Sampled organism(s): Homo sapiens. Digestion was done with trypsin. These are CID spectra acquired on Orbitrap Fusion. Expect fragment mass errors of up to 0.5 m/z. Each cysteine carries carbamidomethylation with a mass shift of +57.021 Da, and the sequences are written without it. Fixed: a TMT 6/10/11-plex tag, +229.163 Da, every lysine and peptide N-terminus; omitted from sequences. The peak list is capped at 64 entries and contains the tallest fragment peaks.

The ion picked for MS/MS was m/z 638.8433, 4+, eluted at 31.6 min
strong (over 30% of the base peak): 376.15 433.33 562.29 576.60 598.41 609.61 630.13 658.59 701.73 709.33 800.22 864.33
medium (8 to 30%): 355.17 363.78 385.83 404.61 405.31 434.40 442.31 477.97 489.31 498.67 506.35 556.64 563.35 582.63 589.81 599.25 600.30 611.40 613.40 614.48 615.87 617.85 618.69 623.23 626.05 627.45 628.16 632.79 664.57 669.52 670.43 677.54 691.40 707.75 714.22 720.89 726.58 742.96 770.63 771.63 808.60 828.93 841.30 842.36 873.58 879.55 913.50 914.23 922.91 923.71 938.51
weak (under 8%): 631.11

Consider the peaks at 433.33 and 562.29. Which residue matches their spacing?
The gap equals 128.96 and corresponds to glutamate (E), which has a residue mass of 129.04.

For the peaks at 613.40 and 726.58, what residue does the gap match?
The distance between the peaks is 113.18, which fits the residue mass of leucine or isoleucine (L/I), 113.08.

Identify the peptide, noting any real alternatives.
GAVVGIDLGTTNSCVAVM[Oxidation]EGK (99%)

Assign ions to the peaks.
376.15: y1, 433.33: y2, 434.40: y2+i, 562.29: y3, 598.41: b11-H2O²⁺, 613.40: b5, 664.57: b12²⁺, 670.43: y10²⁺, 691.40: y4-H2O, 709.33: y4, 720.89: y11²⁺, 726.58: b6, 771.63: y12²⁺, 800.22: y13²⁺, 808.60: y5, 879.55: y6

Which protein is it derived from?
Stress-70 protein, mitochondrial (HSPA9, P38646), residues 53 to 73.

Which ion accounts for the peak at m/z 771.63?
m/z 771.63 represents y12²⁺, namely the last 12 residues (TTNSCVAVMEGK), charge 2+.

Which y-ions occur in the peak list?
y1, y2, y3, y4, y5, y6, y10, y11, y12 and y13.